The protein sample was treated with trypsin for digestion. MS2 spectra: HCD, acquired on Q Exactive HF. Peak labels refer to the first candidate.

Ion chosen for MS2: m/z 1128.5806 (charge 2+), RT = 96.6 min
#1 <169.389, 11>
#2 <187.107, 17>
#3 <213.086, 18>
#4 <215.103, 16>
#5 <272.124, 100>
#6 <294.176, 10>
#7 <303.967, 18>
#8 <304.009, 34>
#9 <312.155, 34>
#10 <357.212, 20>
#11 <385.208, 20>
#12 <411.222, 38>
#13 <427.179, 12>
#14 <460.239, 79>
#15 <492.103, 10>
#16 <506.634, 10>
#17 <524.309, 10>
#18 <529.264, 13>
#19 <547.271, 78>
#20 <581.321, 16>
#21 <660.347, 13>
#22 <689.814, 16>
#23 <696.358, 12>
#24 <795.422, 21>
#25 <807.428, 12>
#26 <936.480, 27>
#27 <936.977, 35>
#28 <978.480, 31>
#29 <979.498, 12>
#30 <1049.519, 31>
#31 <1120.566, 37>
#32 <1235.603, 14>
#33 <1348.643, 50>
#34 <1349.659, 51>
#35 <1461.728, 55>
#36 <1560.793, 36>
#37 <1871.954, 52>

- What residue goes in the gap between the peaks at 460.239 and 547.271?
  For a gap of 87.032, the match is serine (S), with residue mass 87.032.

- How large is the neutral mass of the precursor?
  In daltons, 2255.147, from (m/z − 1.00728) × 2.

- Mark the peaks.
  * 187.11 = a2
* 213.09 = int PD
* 215.10 = b2
* 272.12 = b3
* 312.16 = int PDV
* 357.21 = a4
* 385.21 = b4
* 411.22 = int PDVV
* 460.24 = y4
* 524.31 = int PDVVI
* 529.26 = y5-H2O
* 547.27 = y5
* 660.35 = y6
* 696.36 = b7
* 795.42 = b8
* 807.43 = y7
* 936.48 = y18++
* 936.98 = y18++ M+1
* 978.48 = y9
* 1049.52 = y10
* 1120.57 = y11
* 1348.64 = y13
* 1461.73 = y14
* 1560.79 = y15
* 1871.95 = y18

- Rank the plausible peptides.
  DVGLPDVVINNAAGNFISPSEK
Match confidence: firm

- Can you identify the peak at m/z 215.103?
  m/z 215.103 is due to b2, that is, the first 2 residues (DV), charge 1+.

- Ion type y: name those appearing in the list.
  y4, y5, y6, y7, y9, y10, y11, y13, y14, y15 and y18.

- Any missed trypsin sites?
  It has none.